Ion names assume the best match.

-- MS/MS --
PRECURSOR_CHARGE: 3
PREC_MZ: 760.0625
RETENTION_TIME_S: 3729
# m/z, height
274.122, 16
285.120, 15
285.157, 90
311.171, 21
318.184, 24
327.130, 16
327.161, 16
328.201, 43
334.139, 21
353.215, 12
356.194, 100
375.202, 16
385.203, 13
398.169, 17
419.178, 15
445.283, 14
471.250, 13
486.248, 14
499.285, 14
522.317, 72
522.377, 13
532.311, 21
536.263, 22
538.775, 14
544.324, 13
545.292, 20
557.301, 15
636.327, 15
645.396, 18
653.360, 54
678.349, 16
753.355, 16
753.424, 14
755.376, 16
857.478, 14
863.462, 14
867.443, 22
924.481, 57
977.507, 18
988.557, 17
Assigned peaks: 522.32 y4, 653.36 y5, 924.48 y8, 285.16 b3, 356.19 b4, 753.36 b8, 636.33 y5-NH3, 328.20 a4, 327.13 int(PND), 398.17 int(APND)
First choice: VANAPNDAPFLMLGDVMPHLR
Chance of being right: 90%
PTMs: none | Elemental formula: C101H160N28O28S2 | Error: +11.3 ppm | Share of listed intensity explained: 50% | Cleavages seen: 6 of 20 | Taxon: Hordeum vulgare

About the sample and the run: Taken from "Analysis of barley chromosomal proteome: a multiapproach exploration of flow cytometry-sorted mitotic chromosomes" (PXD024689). Organism of origin: Hordeum vulgare. Conditions of this sample: strain: Morex. Digestion of the proteins employed trypsin. The mass spectrometer used for acquisition was maXis.